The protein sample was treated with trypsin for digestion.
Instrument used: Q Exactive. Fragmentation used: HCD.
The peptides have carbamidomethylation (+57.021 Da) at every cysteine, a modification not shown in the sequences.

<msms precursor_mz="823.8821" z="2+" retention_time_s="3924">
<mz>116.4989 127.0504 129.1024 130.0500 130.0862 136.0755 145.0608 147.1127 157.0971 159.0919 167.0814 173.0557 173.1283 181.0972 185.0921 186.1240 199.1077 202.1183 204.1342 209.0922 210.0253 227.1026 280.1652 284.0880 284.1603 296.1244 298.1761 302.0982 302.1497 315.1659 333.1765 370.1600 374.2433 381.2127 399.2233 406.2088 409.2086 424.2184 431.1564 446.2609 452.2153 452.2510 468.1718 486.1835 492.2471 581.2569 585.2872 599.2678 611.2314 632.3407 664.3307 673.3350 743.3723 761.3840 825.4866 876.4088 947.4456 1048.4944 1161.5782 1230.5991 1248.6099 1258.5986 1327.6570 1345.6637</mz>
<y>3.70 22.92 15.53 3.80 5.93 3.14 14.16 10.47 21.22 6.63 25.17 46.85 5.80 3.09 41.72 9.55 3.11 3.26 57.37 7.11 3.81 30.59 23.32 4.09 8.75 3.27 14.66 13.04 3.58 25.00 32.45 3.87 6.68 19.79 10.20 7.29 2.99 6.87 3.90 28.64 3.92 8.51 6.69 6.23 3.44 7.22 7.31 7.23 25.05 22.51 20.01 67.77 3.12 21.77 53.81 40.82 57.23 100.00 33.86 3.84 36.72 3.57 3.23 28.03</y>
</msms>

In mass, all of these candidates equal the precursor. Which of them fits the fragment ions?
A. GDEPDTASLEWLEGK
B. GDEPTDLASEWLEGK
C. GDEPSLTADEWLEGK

Best fit: C

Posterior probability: 0.99
Assigned peaks: 147.1127: y1, 204.1342: y2, 333.1765: y3, 446.2609: y4, 632.3407: y5, 761.3840: y6, 876.4088: y7, 947.4456: y8, 1048.4944: y9, 1161.5782: y10, 1248.6099: y11, 1345.6637: y12, 673.3350: y12++, 173.0557: b2, 302.0982: b3, 486.1835: b5, 599.2678: b6, 129.1024: y1-H2O, 130.0862: y1-NH3, 186.1240: y2-H2O, 315.1659: y3-H2O, 743.3723: y6-H2O, 1230.5991: y11-H2O, 1327.6570: y12-H2O, 664.3307: y12-H2O++, 284.0880: b3-H2O, 468.1718: b5-H2O, 581.2569: b6-H2O, 145.0608: a2, 157.0971: int PS-CO, 167.0814: int PS-H2O, 185.0921: int PS, 199.1077: int EP-CO, 209.0922: int EP-H2O, 227.1026: int EP, 280.1652: int PSL-H2O, 298.1761: int PSL, 399.2233: int PSLT, 431.1564: int DEW, 585.2872: int PSLTAD, 159.0919: immonium W